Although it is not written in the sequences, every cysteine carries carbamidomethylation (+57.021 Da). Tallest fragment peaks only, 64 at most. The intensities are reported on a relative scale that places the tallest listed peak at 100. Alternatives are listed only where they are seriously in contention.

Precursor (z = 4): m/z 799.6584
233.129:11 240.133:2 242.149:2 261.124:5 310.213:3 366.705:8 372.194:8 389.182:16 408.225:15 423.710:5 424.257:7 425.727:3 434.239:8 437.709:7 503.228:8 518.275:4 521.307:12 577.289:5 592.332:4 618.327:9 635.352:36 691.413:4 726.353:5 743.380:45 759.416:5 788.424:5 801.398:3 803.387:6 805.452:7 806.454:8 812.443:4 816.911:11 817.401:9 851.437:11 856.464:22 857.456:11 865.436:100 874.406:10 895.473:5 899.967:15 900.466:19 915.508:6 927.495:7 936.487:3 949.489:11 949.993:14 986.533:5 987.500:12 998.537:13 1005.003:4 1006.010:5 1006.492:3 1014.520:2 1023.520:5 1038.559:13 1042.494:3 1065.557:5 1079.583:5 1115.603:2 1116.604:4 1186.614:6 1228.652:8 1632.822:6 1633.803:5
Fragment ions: no assignments
Sequence: no reliable match

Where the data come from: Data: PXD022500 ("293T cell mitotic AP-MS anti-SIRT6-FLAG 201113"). The sample was prepared from Homo sapiens. Proteins were cut into peptides with trypsin. Acquired on Q Exactive HF with HCD.